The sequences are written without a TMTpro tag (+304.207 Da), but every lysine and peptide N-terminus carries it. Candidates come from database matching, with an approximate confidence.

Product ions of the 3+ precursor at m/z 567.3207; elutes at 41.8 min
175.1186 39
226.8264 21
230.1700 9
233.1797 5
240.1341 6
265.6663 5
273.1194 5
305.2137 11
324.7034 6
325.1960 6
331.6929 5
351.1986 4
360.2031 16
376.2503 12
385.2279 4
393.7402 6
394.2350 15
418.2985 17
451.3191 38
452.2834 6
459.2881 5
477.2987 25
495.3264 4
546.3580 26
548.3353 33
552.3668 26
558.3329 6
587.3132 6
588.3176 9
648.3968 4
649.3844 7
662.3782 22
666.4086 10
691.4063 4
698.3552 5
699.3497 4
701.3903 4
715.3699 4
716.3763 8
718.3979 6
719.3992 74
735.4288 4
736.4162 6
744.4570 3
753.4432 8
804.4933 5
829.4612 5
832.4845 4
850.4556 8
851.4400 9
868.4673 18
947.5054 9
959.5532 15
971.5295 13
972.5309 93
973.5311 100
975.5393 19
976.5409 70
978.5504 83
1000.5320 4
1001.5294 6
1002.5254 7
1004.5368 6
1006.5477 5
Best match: ATANGIDSNTK - 0.99
Calculated monoisotopic mass: 1698.9398 Da; Error: +0.3 ppm; Backbone bonds with an ion: 10 of 10; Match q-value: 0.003; Termini: one end was not made by the enzyme; Order not shown by the fragments: none
Assigned peaks:
305.21: intact tag
324.70: y3-H2O²⁺
325.20: y3-NH3²⁺
376.25: b1
451.32: y1
459.29: b2-H2O
477.30: b2
548.34: b3
552.37: y2
648.40: y3-H2O
649.38: y3-NH3
662.38: b4
666.41: y3
691.41: a5
701.39: b5-H2O
719.40: b5
735.43: y4-H2O
736.42: y4-NH3
753.44: y4
804.49: a6
832.48: b6
850.46: y5-H2O
851.44: y5-NH3
868.47: y5
947.51: b7

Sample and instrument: The digestion used trypsin. Instrument = Orbitrap Fusion Lumos.